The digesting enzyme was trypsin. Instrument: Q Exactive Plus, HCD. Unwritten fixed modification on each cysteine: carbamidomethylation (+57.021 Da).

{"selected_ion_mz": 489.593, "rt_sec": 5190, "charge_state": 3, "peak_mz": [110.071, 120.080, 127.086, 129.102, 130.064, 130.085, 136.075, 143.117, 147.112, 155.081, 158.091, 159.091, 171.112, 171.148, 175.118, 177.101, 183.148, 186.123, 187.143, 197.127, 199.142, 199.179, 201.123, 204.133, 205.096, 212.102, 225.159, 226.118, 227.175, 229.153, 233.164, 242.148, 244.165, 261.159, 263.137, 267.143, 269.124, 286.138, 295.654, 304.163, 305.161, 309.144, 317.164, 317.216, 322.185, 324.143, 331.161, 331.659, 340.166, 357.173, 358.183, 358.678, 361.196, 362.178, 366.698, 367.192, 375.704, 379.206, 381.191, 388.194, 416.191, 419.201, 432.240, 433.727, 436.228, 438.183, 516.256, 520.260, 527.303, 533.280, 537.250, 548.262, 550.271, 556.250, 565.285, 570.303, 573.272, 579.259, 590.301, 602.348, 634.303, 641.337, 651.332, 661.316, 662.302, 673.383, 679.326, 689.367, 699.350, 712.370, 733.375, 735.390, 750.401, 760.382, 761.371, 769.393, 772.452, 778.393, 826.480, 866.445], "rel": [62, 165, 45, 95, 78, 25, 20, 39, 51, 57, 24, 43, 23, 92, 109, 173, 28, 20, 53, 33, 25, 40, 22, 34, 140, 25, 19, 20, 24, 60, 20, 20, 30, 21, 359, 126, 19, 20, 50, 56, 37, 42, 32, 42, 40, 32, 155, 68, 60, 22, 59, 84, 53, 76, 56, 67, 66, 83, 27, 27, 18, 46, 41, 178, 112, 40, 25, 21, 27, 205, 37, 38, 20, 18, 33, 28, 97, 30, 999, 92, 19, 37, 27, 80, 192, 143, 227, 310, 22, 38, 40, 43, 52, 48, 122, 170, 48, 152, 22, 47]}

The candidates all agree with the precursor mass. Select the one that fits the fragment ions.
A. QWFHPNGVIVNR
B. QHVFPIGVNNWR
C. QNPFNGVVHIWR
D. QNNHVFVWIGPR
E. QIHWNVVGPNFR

E; QIHWNVVGPNFR.

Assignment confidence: secure
Annotated peaks: y1 +R (175.118), y2 +F (322.185), y3 +N (436.228), y4 +P (533.280), y4(2+) (267.143), y5 +G (590.301), y5(2+) (295.654), y6 +V (689.367), b2 +QI (242.148), b3 +H (379.206), b4 +W (565.285), b5 +N (679.326), b5(2+) (340.166), b6 +V (778.393), y1-NH3 (158.091), y2-NH3 (305.161), y3-NH3 (419.201), y4-NH3 (516.256), y5-NH3 (573.272), b3-H2O (361.196), b3-NH3 (362.178), b4-NH3 (548.262), b5-H2O (661.316), b5-NH3 (662.302), b5-H2O(2+) (331.161), b6-H2O (760.382), b6-NH3 (761.371), b6-NH3(2+) (381.191), a5 (651.332), a6 (750.401), GP-CO internal (127.086), GP internal (155.081), VV-CO internal (171.148), VV internal (199.142), PN internal (212.102), GPN internal (269.124), HW internal (324.143), GPNF internal (416.191), HWN internal (438.183), HWNV internal (537.250), imm(H) (110.071), imm(F) (120.080), imm(W) (159.091)